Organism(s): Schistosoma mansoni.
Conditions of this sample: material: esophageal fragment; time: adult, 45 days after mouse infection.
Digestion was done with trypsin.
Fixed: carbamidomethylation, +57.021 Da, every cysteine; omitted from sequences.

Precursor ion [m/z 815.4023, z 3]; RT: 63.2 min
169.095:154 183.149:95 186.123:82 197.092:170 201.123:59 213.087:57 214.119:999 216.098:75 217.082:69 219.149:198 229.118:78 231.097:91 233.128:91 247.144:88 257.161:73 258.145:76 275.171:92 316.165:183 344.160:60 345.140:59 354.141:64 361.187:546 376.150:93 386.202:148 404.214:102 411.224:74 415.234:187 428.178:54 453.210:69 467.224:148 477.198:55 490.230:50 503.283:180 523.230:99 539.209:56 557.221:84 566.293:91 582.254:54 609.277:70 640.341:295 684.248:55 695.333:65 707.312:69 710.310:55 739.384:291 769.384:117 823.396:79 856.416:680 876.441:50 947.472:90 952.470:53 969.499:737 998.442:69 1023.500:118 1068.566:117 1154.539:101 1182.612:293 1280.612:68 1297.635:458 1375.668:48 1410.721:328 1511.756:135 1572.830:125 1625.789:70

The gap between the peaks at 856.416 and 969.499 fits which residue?
The gap is 113.083, which matches leucine or isoleucine (L/I), residue mass 113.084.

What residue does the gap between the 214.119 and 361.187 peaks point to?
The spacing comes out at 147.068. That corresponds to phenylalanine (F), residue mass 147.068.

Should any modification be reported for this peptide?
No, none to report.

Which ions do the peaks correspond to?
- y(2), 275.171
- y(3), 404.214
- y(4), 503.283
- y(5), 640.341
- y(6), 769.384
- y(7), 856.416
- y(8), 969.499
- y(9), 1068.566
- y(10), 1182.612
- y(11), 1297.635
- y(12), 1410.721
- y(13), 1511.756
- b(2), 214.119
- b(3), 361.187
- y(2)-H2O, 257.161
- y(2)-NH3, 258.145
- y(3)-H2O, 386.202
- y(8)-NH3, 952.470
- y(11)-NH3, 1280.612
- b(2)-NH3, 197.092
- b(3)-NH3, 344.160
- a(2), 186.123
- int IS, 201.123
- int ET-H2O, 213.087
- int NT, 216.098
- int SE, 217.082
- int FV-CO, 219.149
- int VE, 229.118
- int ET, 231.097
- int FV, 247.144
- int TEN, 345.140
- int SEH, 354.141
- int SEHV, 453.210
- int ISEH, 467.224
- int NFVE, 490.230

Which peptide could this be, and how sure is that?
VNFVETENTLDNVISEHVEQK
Certainty: very strong, 99%
Lower-ranked matches: none

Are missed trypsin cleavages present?
The peptide contains none.

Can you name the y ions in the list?
y2, y3, y4, y5, y6, y7, y8, y9, y10, y11, y12 and y13.

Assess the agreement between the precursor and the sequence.
Calculated m/z: 815.4028; error: -0.7 ppm.